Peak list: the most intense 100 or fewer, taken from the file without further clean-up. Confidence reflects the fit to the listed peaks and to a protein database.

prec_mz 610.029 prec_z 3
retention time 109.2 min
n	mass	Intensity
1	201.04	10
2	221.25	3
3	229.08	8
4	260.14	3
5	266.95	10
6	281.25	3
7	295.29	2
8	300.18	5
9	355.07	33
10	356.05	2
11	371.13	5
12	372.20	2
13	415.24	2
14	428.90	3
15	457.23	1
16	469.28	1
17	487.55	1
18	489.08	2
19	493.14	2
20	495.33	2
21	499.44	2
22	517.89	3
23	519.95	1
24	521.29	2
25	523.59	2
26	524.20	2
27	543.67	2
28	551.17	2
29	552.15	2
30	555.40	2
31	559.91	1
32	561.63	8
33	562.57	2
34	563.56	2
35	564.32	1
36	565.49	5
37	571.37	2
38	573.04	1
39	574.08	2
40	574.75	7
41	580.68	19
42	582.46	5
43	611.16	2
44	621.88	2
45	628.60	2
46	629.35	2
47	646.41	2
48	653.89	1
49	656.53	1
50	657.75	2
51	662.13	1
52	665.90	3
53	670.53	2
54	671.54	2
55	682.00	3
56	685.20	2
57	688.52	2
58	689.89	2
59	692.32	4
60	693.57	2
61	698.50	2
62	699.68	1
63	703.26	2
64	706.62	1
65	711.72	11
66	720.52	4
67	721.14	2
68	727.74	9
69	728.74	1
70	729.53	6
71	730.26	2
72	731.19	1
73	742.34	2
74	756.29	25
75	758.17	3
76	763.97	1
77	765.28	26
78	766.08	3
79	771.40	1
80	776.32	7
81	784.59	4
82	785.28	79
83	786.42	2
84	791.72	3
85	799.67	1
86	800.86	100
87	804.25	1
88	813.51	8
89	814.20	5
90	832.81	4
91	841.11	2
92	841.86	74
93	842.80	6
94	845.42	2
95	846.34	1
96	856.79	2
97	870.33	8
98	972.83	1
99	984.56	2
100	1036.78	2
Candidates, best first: {"DLAAKFPLQKLPVFIGA": "99%"}
PTMs: none; Molecular formula: C89H142N20O21
Explained peaks: a(2) = 201.04, b(2) = 229.08, y(3) = 260.14, b(3) = 300.18, b(4) = 371.13, b(4) iso1 = 372.20, b(8)++ = 428.90, b(5) = 499.44, b(16)+++ = 580.68, b(13)++ = 711.72, y(13)++ = 729.53, y(14)++ = 765.28, b(14)++ = 785.28, y(15)++ = 800.86, b(15)++ = 841.86, b(16)++ = 870.33, b(9) = 984.56

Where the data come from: Sample organism: Schizosaccharomyces pombe OY26. Sample conditions: strain: oy26; material: whole cell lysate; extract: in-gel digest with AspN. Digestion was done with Asp-N. Which instrument and fragmentation? LTQ Orbitrap Elite and CID. The fragment scans are low resolution (about ±0.5 m/z).